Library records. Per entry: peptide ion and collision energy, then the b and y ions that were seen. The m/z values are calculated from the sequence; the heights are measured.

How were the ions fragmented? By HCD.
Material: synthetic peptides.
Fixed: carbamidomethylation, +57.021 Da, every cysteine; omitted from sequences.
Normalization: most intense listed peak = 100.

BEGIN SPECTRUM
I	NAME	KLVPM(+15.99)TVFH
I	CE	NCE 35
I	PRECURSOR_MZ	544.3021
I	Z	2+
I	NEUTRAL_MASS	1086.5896
idx  mz  relative abundance [%]  Annotation
1  156.077  100  y1+
2  242.186  20  b2+
3  293.175  1  b5++
4  303.145  53  y2+
5  341.255  62  b3+
6  343.699  1  b6++
7  374.178  30  y6++
8  402.214  10  y3+
9  423.713  5  y7++
10  438.307  1  b4+
11  503.261  13  y4+
12  585.343  1  b5+
13  650.297  6  y5+
14  686.391  3  b6+
15  747.349  89  y6+
16  785.459  5  b7+
17  846.418  18  y7+
18  932.527  4  b8+
19  959.502  6  y8+
END SPECTRUM

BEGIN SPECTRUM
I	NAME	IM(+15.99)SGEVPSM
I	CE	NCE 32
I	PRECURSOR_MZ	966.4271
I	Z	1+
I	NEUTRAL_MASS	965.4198
idx  mz  relative abundance [%]  Annotation
1  237.090  18  y2+
2  261.127  88  b2+
3  334.143  100  y3+
4  348.159  23  b3+
5  405.180  17  b4+
6  433.212  17  y4+
7  534.223  73  b5+
8  633.291  20  b6+
9  730.344  2  b7+
END SPECTRUM

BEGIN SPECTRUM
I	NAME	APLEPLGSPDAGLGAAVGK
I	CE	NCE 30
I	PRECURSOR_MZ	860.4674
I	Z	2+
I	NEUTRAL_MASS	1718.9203
idx  mz  relative abundance [%]  Annotation
1  147.113  5  y1+
2  169.097  24  b2+
3  204.134  18  y2+
4  282.181  25  b3+
5  303.203  12  y3+
6  374.240  9  y4+
7  411.224  77  b4+
8  429.738  6  y10++
9  445.277  3  y5+
10  502.298  12  y6+
11  508.277  5  b5+
12  621.361  7  b6+
13  655.359  47  y15++
14  672.404  8  y8+
15  678.382  4  b7+
16  719.880  4  y16++
17  743.441  11  y9+
18  765.414  7  b8+
19  824.949  7  y18++
20  858.468  24  y10+
21  955.521  54  y11+
22  977.494  3  b10+
23  1042.553  19  y12+
24  1099.574  37  y13+
25  1105.552  6  b12+
26  1212.658  8  y14+
27  1309.711  100  y15+
28  1417.732  4  b16+
29  1438.754  7  y16+
30  1551.838  4  y17+
END SPECTRUM

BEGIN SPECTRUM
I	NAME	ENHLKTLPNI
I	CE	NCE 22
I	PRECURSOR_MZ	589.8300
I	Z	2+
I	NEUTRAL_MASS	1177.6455
idx  mz  relative abundance [%]  Annotation
1  132.102  1  y1+
2  244.093  6  b2+
3  246.145  6  y2+
4  343.198  100  y3+
5  381.152  19  b3+
6  456.282  6  y4+
7  467.261  9  b8++
8  468.287  66  y8++
9  494.236  16  b4+
10  524.283  49  b9++
11  525.309  17  y9++
12  557.329  4  y5+
13  622.331  6  b5+
14  685.424  24  y6+
15  723.378  5  b6+
16  798.508  21  y7+
17  836.462  47  b7+
18  933.515  3  b8+
19  935.567  9  y8+
20  1047.558  1  b9+
END SPECTRUM

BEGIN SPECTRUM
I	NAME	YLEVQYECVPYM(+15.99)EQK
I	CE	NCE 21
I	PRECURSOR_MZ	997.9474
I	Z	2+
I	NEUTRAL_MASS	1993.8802
idx  mz  relative abundance [%]  Annotation
1  277.155  11  b2+
2  406.197  23  b3+
3  505.266  15  b4+
4  551.249  5  y4+
5  633.324  16  b5+
6  795.352  7  y12++
7  796.388  8  b6+
8  811.365  100  y6+
9  859.874  10  y13++
10  910.434  16  y7+
11  925.430  9  b7+
12  1070.464  24  y8+
13  1184.529  41  b9+
14  1199.507  26  y9+
15  1362.570  39  y10+
16  1490.629  24  y11+
17  1589.697  7  y12+
END SPECTRUM

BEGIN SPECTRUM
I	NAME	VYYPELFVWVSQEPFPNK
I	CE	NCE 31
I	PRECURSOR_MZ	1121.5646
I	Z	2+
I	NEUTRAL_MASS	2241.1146
idx  mz  relative abundance [%]  Annotation
1  147.113  3  y1+
2  261.156  13  y2+
3  263.139  71  b2+
4  358.208  95  y3+
5  426.202  10  b3+
6  505.277  9  y4+
7  523.269  1  y9++
8  602.330  100  y5+
9  652.298  4  b5+
10  731.372  17  y6+
11  765.382  9  b6+
12  859.431  9  y7+
13  860.441  4  y14++
14  908.967  6  y15++
15  912.450  11  b7+
16  946.463  66  y8+
17  990.499  6  y16++
18  1011.519  5  b8+
19  1045.531  43  y9+
20  1197.598  4  b9+
21  1231.611  71  y10+
22  1330.679  34  y11+
23  1477.747  25  y12+
24  1590.832  7  y13+
25  1719.874  3  y14+
26  1816.927  9  y15+
END SPECTRUM